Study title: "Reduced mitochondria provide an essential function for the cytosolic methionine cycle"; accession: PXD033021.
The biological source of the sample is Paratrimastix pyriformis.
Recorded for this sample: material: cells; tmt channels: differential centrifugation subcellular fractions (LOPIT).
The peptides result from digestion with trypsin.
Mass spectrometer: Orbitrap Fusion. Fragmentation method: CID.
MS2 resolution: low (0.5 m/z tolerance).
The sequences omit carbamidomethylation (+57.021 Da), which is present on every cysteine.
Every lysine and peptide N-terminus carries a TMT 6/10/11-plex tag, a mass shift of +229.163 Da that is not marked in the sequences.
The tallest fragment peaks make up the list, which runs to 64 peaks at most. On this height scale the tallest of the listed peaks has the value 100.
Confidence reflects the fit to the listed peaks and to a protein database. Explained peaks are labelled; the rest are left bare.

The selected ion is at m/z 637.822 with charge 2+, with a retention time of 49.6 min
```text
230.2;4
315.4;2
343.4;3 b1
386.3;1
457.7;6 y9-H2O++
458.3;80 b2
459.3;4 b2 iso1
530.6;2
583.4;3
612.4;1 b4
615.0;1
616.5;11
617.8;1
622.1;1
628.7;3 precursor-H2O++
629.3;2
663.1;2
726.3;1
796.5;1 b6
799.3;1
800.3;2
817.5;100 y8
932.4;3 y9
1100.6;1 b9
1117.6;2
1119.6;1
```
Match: IDPGPSGCSR
Confidence: 99%
Lower-ranked matches: none close
Modified residues: only the fixed ones; Formula: C49[13C]4H88N15[15N]O18S; Calculated monoisotopic mass: 1273.6288 Da; Share of listed intensity explained: 84%; Bonds covered: 5 of 9; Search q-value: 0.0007; Protein: WD-repeat protein (PAPYR_6854, A0ABQ8UGU7); Organism: Paratrimastix pyriformis; Measured neutral mass: 1273.629 Da; Order not shown by the fragments: P3-G4, P5-S6, G7-S9